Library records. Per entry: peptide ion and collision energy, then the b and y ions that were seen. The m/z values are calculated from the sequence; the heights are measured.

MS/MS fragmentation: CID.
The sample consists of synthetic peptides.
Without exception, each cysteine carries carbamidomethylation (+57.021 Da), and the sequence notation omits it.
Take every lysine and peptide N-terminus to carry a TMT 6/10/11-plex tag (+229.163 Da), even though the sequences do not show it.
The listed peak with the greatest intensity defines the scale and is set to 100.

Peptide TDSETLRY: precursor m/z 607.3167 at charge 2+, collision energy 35
182.081 : 1 y1
331.218 : 9 b1
338.182 : 2 y2
446.245 : 99 b2
451.266 : 4 y3
516.780 : 95 b7²⁺
533.277 : 7 b3
552.314 : 35 y4
662.319 : 45 b4
681.357 : 3 y5
763.367 : 35 b5
768.389 : 100 y6
876.451 : 23 b6
883.416 : 12 y7

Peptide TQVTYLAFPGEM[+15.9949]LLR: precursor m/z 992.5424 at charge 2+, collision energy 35
459.276 : 20 b2
558.345 : 40 b3
659.393 : 40 b4
822.456 : 40 b5
831.439 : 60 y7
935.540 : 80 b6
978.508 : 20 y8
1006.577 : 80 b7
1049.545 : 40 y9
1153.646 : 100 b8
1162.629 : 20 y10
1426.740 : 40 y12

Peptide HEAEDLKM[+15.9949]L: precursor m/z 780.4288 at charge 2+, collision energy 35
367.229 : 8 b1
496.272 : 8 b2
641.364 : 17 b7²⁺
696.351 : 4 b4
714.881 : 8 b8²⁺
749.479 : 100 y4
811.378 : 21 b5
1064.586 : 4 y7

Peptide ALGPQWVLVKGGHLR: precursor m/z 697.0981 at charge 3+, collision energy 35
288.203 : 6 y2
301.207 : 39 b1
414.291 : 44 b2
425.262 : 6 y3
448.785 : 6 y6²⁺
471.313 : 50 b3
482.283 : 8 y4
498.319 : 17 y7²⁺
539.305 : 50 y5
554.861 : 31 y8²⁺
568.366 : 6 b4
604.395 : 19 y9²⁺
761.464 : 11 y11²⁺
775.995 : 78 b10²⁺
804.505 : 19 b11²⁺
809.991 : 47 y12²⁺
833.016 : 39 b12²⁺
838.502 : 100 y13²⁺
882.503 : 33 b6
895.044 : 86 y14²⁺
896.563 : 58 y6
901.546 : 64 b13²⁺
958.088 : 83 b14²⁺
981.572 : 22 b7
995.631 : 33 y7
1094.656 : 11 b8
1108.715 : 39 y8
1193.724 : 8 b9
1207.784 : 14 y9
1393.863 : 6 y10

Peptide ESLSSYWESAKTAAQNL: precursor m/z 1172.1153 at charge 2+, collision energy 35
359.213 : 4 b1
446.245 : 5 b2
559.329 : 6 b3
617.325 : 2 y6
646.361 : 10 b4
733.393 : 9 b5
805.922 : 1 y12²⁺
849.438 : 3 y13²⁺
863.956 : 14 b11²⁺
892.954 : 8 y14²⁺
896.456 : 17 b6
914.480 : 23 b12²⁺
949.999 : 38 b13²⁺
974.583 : 11 y7
985.517 : 34 b14²⁺
993.013 : 2 y16²⁺
1045.620 : 7 y8
1049.547 : 57 b15²⁺
1082.536 : 14 b7
1106.568 : 100 b16²⁺
1132.652 : 23 y9
1211.578 : 21 b8
1261.695 : 11 y10
1298.610 : 7 b9
1369.647 : 6 b10
1447.774 : 15 y11
1610.838 : 4 y12
1697.870 : 6 y13
1726.905 : 6 b11
1784.902 : 6 y14
1827.953 : 1 b12
1897.986 : 2 y15
1898.990 : 2 b13
1970.027 : 2 b14
1985.018 : 3 y16

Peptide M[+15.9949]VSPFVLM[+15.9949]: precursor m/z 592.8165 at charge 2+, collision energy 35
279.137 : 47 y2
377.206 : 2 b1
378.206 : 13 y3
476.274 : 4 b2
525.274 : 1 y4
563.306 : 18 b3
622.327 : 18 y5
709.359 : 4 y6
807.427 : 25 b5
808.427 : 6 y7
906.496 : 100 b6
1019.580 : 74 b7